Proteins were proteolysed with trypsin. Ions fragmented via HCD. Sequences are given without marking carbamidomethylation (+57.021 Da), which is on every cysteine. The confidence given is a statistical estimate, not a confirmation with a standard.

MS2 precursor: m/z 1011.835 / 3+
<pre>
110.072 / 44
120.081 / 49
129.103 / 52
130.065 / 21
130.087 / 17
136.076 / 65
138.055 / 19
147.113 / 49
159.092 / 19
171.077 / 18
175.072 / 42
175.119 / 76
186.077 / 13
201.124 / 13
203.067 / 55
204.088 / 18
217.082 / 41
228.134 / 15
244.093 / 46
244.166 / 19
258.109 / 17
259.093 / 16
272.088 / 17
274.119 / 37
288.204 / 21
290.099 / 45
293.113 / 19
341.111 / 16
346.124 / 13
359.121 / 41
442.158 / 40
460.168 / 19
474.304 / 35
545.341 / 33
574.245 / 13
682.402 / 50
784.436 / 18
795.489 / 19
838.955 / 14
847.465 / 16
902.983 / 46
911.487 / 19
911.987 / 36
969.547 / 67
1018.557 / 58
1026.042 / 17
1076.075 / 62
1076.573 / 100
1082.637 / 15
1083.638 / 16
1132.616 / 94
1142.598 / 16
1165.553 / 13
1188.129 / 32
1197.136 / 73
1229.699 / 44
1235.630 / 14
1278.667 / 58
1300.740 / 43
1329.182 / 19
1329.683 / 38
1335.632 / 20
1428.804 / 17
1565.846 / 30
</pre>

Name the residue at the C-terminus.
Arginine, symbol R.

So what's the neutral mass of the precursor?
3032.483 Da, obtained as 3 × (m/z − 1.00728).

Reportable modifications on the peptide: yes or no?
No reportable modification.

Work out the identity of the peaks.
175.119: y1+ +R
288.204: y2+ +L
474.304: y4+ +SV
545.341: y5+ +A
682.402: y6+ +H
795.489: y7+ +L
969.547: y9+ +SS
1082.637: y10+ +L
1229.699: y11+ +F
1300.740: y12+ +A
1428.804: y13+ +Q
1565.846: y14+ +H
847.465: y15++ +Q
911.487: y16++ +Q
1018.557: y18++ +TI
1076.075: y19++ +D
1132.616: y20++ +L
1197.136: y21++ +E
1278.667: y22++ +Y
1329.182: y23++ +T
203.067: b2+ +SD
290.099: b3+ +S
838.955: y15-NH3++
902.983: y16-NH3++
1188.129: y21-H2O++
272.088: b3-H2O+
359.121: b4-H2O+
460.168: b5-H2O+
175.072: a2+
201.124: int. LS
217.082: int. DT
293.113: int. YE
110.072: immonium H
120.081: immonium F
136.076: immonium Y
911.987: y16++ isotope
1076.573: y19++ isotope
1083.638: y10+ isotope
1329.683: y23++ isotope

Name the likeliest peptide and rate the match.
SDSSTYELDTIQQHQAFLSSLHASVLR, confident

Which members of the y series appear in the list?
y1, y2, y4, y5, y6, y7, y9, y10, y11, y12, y13, y14, y15, y16, y18, y19, y20, y21, y22 and y23.